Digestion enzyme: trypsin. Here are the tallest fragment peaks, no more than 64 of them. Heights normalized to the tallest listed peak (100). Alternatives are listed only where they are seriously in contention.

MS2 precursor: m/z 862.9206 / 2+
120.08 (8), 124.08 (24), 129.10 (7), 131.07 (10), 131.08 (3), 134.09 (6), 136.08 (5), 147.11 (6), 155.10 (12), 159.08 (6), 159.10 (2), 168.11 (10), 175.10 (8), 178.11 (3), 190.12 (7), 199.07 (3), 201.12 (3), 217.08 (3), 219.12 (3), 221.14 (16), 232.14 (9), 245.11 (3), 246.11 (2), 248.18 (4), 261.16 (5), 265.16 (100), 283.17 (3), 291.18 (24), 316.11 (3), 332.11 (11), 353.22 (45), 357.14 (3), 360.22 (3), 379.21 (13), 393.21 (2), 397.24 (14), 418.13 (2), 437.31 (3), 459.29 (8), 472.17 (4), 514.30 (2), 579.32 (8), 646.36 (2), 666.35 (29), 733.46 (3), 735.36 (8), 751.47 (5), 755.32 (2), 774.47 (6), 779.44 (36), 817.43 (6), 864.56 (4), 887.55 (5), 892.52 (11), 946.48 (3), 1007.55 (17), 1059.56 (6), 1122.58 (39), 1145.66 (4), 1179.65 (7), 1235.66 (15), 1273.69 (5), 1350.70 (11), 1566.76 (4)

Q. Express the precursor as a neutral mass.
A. Computed: 1723.827 Da. Method: (m/z − 1.00728) × 2.

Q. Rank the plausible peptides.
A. SASEDLDDILSSIFGR
Confidence in the match: high
Next best: none in contention

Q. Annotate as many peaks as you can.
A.
ion	m/z
F immonium	120.08
a2+	131.08
b2+	159.08
y2+	232.14
b3+	246.11
int SED	332.11
b4-H2O+	357.14
y3+	379.21
b5-H2O+	472.17
y5+	579.32
y6+	666.35
y7+	779.44
y8+	892.52
y9+	1007.55
y10+	1122.58
y11+	1235.66
y12+	1350.70
y14+	1566.76

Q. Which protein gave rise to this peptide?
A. DnaJ domain-containing protein (HGK51_02150, A0ABD7CBY8, Helicobacter pylori), residues 85 to 100; number of other genes with the same peptide: 4.